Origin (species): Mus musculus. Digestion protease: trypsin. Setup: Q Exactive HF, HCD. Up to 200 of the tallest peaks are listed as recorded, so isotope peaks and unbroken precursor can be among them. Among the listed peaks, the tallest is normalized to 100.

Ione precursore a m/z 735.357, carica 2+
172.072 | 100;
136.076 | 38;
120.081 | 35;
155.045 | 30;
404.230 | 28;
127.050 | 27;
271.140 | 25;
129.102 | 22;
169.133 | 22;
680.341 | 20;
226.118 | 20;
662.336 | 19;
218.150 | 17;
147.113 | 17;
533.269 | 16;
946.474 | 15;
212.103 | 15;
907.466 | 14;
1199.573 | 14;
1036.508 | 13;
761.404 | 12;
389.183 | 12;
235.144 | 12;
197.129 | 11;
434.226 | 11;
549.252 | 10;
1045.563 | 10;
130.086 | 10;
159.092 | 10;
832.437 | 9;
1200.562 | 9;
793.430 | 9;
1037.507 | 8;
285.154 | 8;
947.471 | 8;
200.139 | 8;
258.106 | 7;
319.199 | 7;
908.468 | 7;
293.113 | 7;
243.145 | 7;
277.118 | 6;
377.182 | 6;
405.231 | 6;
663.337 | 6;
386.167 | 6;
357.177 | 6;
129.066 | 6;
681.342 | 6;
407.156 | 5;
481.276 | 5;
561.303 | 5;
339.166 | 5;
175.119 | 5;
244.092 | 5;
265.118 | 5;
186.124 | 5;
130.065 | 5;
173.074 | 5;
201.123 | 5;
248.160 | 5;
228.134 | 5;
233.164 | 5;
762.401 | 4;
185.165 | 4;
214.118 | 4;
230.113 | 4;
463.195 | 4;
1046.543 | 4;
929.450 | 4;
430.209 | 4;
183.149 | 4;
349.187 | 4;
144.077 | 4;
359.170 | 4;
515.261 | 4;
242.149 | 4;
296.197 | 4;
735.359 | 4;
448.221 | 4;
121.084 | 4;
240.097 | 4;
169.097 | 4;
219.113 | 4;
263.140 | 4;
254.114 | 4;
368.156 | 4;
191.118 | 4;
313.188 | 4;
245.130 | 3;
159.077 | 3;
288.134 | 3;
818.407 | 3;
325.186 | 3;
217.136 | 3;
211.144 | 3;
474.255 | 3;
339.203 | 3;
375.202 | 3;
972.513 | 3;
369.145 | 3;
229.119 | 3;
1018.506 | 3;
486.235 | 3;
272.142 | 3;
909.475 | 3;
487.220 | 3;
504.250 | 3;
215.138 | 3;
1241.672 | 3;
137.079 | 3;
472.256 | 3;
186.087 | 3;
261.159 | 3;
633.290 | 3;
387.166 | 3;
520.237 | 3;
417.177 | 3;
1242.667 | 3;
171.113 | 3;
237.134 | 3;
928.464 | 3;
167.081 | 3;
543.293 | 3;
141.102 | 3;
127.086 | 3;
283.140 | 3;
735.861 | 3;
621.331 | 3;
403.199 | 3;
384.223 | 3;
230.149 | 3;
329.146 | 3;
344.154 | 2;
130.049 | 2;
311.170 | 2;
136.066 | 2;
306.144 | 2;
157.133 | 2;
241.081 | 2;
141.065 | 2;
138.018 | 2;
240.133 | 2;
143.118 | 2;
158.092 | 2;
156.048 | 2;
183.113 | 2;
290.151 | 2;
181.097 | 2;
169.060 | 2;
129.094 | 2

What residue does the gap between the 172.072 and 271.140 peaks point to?
gap=99.068; residue=valine (V); residue mass=99.068

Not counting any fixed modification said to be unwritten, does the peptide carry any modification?
No, there is none to report.

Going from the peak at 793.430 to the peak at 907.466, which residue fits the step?
A gap of 114.036 fits asparagine (N), residue mass 114.043.

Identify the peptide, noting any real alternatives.
GNVYENLFEWAK
Assignment confidence: 0.99

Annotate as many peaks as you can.
147.113: y1 | 218.150: y2 | 404.230: y3 | 533.269: y4 | 680.341: y5 | 793.430: y6 | 907.466: y7 | 1036.508: y8 | 1199.573: y9 | 172.072: b2 | 271.140: b3 | 129.102: y1-H2O | 130.086: y1-NH3 | 200.139: y2-H2O | 201.123: y2-NH3 | 515.261: y4-H2O | 662.336: y5-H2O | 1018.506: y8-H2O | 155.045: b2-NH3 | 254.114: b3-NH3 | 417.177: b4-NH3 | 144.077: a2 | 243.145: a3 | 735.359: prec++ | 186.124: int(NV-CO) | 214.118: int(NV) | 228.134: int(NL) | 233.164: int(LF-CO) | 235.144: int(VY-CO) | 244.092: int(EN) | 261.159: int(LF) | 263.140: int(VY) | 265.118: int(YE-CO) | 277.118: int(FE) | 293.113: int(YE) | 339.166: int(ENL-H2O) | 357.177: int(ENL) | 375.202: int(NLF) | 377.182: int(NVY) | 387.166: int(EWA) | 407.156: int(YEN) | 463.195: int(FEW) | 520.237: int(YENL) | 120.081: imm(F) | 136.076: imm(Y) | 159.092: imm(W) | 121.084: imm(F) 13C | 137.079: imm(Y) 13C | 156.048: b2-NH3 13C | 173.074: b2 13C | 272.142: b3 13C | 405.231: y3 13C | 663.337: y5-H2O 13C | 681.342: y5 13C | 735.861: prec++ 13C | 908.468: y7 13C | 909.475: y7 13C2 | 1037.507: y8 13C

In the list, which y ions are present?
y1, y2, y3, y4, y5, y6, y7, y8 and y9.